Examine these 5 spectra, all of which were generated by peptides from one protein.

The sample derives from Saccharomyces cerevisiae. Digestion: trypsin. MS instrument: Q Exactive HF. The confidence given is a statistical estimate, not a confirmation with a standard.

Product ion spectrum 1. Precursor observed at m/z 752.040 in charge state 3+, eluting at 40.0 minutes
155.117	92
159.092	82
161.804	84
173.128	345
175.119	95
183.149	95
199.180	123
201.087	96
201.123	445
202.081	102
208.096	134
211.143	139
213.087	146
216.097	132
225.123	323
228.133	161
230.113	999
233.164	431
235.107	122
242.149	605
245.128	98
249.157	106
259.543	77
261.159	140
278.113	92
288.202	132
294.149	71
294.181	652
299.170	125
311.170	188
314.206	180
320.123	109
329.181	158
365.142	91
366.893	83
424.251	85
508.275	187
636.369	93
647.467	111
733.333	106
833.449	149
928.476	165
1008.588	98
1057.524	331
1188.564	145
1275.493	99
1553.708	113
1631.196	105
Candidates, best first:
#1 LQSILFSNYMEEYKVDFK [0.99]
Ions assigned:
b2-NH3	225.123
b2	242.149
y2	294.181
b3-H2O	311.170
internal SIL	314.206
b3	329.181
internal SNY	365.142
b4-H2O	424.251
y4	508.275
y5	636.369
y11^2	733.333
y7	928.476
y8	1057.524
y9	1188.564

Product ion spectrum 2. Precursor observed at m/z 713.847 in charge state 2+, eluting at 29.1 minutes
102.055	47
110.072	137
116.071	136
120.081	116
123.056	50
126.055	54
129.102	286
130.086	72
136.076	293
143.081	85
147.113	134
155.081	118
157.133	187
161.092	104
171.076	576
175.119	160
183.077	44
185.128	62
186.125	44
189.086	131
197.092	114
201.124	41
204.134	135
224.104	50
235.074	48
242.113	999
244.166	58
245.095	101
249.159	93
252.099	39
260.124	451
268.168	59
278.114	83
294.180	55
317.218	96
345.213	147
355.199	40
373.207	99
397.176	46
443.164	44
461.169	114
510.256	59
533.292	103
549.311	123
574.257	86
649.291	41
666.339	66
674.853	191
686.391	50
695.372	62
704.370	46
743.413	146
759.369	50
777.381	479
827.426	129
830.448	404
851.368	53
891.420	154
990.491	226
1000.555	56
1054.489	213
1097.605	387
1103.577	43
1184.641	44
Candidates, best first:
#1 STAIYNPM[+15.9949]SEIGK [0.99]
Ions assigned:
imm(E)	102.055
y1-H2O	129.102
y1-NH3	130.086
imm(Y)	136.076
y1	147.113
internal AI-CO	157.133
a2	161.092
b2-H2O	171.076
internal AI	185.128
y2-H2O	186.125
b2	189.086
y2	204.134
internal M[+15.9949]S	235.074
b3-H2O	242.113
internal PM[+15.9949]	245.095
b3	260.124
internal YN	278.114
y3	317.218
a4	345.213
b4-H2O	355.199
b4	373.207
internal PM[+15.9949]SE	461.169
y5	533.292
internal PM[+15.9949]SEI	574.257
y7-H2O	759.369
y7	777.381
y8-CH4SO	827.426
y8	891.420
y9-CH4SO	990.491
y9	1054.489
y10-CH4SO	1103.577

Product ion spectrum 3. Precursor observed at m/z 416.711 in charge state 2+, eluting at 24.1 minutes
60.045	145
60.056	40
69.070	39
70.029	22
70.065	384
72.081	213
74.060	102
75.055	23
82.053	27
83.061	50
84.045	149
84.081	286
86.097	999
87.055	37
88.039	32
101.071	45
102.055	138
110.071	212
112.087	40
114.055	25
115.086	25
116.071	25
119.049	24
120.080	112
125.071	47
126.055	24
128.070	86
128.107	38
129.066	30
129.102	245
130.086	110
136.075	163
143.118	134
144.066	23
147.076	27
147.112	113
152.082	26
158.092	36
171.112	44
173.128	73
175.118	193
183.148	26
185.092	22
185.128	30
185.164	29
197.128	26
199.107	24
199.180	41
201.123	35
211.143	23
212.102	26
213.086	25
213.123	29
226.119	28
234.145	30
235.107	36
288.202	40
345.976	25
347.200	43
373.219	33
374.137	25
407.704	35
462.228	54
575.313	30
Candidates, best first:
#1 QEIDTAR [0.90]
Ions assigned:
imm(T)	74.060
imm(E-H2O)	84.045
imm(L/I)	86.097
imm(D)	88.039
a1	101.071
imm(E)	102.055
imm(R-NH3)	112.087
y1-NH3	158.092
y1	175.118
y3	347.200
p-H2O^2	407.704
y4	462.228
y5	575.313

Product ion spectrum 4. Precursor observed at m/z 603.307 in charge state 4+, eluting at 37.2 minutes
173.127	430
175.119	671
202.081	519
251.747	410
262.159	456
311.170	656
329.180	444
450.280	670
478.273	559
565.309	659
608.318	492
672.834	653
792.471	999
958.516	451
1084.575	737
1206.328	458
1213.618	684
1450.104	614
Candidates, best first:
#1 LQSILFSNYMEEYKVDFKR [0.99]
Ions assigned:
y1	175.119
internal SN	202.081
b3-H2O	311.170
b3	329.180
y3	450.280
y7^2	478.273
y4	565.309
y10^2	672.834
y6	792.471
y8	1084.575
y9	1213.618

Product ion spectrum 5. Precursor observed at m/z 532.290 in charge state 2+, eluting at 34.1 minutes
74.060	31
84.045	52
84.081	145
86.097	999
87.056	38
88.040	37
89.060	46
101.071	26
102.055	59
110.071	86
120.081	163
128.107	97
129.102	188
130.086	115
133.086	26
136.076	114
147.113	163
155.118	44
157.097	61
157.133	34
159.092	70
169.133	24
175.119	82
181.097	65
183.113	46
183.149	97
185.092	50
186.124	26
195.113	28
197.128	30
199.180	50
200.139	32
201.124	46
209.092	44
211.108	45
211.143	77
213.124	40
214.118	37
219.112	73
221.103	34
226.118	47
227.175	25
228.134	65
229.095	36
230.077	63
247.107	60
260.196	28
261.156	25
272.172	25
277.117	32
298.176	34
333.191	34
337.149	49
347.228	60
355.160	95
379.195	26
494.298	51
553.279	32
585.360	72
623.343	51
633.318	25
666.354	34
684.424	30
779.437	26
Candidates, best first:
#1 LNNVEFSLK [0.99]
Ions assigned:
imm(E-H2O)	84.045
imm(K-NH3)	84.081
imm(L/I)	86.097
imm(N)	87.056
imm(E)	102.055
imm(F)	120.081
y1-H2O	129.102
y1-NH3	130.086
y1	147.113
a2	200.139
b2-NH3	211.108
b2	228.134
y2	260.196
y3	347.228
y4	494.298
y5	623.343

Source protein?
Histone-lysine N-methyltransferase, H3 lysine-79 specific (DOT1, Q04089).

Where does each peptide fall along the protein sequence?
QEIDTAR (150-156), LQSILFSNYMEEYKVDFK (239-256), LQSILFSNYMEEYKVDFKR (239-257), STAIYNPMSEIGK (258-270), LNNVEFSLK (449-457).

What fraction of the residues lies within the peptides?
A total of 48 of 582 residues (8%).